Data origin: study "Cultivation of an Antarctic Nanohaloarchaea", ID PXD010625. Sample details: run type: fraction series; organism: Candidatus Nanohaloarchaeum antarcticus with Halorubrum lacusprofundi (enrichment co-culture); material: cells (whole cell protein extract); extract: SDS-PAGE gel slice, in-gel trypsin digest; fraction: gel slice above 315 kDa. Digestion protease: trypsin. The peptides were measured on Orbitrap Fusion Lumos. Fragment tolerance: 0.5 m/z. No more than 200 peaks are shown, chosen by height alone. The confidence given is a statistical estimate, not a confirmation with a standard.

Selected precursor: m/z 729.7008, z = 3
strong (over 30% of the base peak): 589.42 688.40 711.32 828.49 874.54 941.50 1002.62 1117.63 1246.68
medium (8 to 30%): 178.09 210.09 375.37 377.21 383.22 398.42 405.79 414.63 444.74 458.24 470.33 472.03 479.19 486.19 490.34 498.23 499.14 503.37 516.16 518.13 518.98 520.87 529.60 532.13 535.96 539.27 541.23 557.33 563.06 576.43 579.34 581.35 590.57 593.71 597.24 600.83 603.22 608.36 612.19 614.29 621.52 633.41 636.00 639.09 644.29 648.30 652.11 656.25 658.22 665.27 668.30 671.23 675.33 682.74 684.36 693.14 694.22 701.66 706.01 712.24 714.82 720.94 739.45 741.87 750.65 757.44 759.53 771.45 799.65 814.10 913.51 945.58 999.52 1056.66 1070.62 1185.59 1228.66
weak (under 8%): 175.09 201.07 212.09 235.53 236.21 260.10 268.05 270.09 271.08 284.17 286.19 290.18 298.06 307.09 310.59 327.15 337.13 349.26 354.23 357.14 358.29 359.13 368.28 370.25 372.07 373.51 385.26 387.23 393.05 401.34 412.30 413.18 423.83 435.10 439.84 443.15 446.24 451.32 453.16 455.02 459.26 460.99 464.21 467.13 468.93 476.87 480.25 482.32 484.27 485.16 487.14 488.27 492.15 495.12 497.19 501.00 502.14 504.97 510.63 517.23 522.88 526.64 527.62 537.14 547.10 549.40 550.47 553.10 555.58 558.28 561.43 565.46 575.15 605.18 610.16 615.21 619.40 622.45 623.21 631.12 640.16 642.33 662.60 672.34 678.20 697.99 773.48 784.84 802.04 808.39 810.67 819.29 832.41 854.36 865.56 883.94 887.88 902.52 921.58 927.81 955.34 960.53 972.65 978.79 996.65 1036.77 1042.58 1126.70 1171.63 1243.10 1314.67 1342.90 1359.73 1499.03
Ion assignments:
b8: 828.49
y11: 1117.63
y8: 874.54
y5: 589.42
y12: 1246.68
y6: 688.40
y10: 1002.62
b9: 941.50
y7: 759.53
y4: 490.34
b7: 757.44
b10: 1070.62
b10++: 535.96
y9: 945.58
b14++: 714.82
b7-H2O: 739.45
b11++: 593.71
y3: 377.21
b14-H2O++: 706.01
a5: 557.33
b11: 1185.59
b15++: 750.65
y5 iso1: 590.57
y2: 290.18
y13: 1359.73
Suggested sequence: IREDAATAIEDGADAVVLSDR
Certainty: firm, 99%
Close rivals: none close
Modified residues: none; Theoretical neutral mass: 2186.0815 Da; Error: -0.4 ppm; Matched intensity: 32%; Measured neutral mass: 2186.081 Da; Order taken from the database: I1-T7, D20-R21